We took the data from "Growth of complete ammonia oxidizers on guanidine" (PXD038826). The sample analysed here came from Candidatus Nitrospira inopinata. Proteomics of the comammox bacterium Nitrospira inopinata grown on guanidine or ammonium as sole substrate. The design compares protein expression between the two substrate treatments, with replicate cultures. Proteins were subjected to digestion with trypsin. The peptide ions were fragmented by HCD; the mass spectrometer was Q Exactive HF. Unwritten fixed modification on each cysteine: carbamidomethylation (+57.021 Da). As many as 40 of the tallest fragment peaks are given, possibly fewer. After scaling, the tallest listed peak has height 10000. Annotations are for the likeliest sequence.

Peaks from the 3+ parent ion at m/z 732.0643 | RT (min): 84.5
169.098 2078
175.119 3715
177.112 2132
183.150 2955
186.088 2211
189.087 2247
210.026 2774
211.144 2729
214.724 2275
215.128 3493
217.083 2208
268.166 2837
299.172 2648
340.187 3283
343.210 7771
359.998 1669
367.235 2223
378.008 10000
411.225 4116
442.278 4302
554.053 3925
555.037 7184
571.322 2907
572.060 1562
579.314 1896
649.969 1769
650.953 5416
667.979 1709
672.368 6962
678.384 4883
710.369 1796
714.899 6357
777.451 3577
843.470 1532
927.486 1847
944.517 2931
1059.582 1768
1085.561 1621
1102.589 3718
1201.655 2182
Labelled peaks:
- 175.119: y1 +R
- 343.210: y3 +PA
- 442.278: y4 +V
- 571.322: y5 +E
- 672.368: y6 +T
- 843.470: y7 +K[+43.0058]
- 944.517: y8 +T
- 1102.589: y10 +SA
- 1201.655: y11 +V
- 217.083: b2 +SE
- 927.486: y8-NH3
- 1085.561: y10-NH3
- 189.087: a2
- 268.166: int PAV
- 340.187: int EPL
- 367.235: int PAVV
- 411.225: int PLEA
- 579.314: int PLEAPA
Peptide: SEPLEAPAVVVSATK[+43.0058]TEVPAR
P(correct): 90%
Mods: carbamylation on K15
Formula: C95H160N26O33
Mass error: +3.2 ppm
Explained intensity: 44%
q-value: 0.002
From protein: Putative Vitamin B12 transporter BtuB (NITINOP_2550, A0A0S4L0I7)
Residues: 37-57
Order taken from the database: S1-E2, P3-V10, S12-A13, P19-A20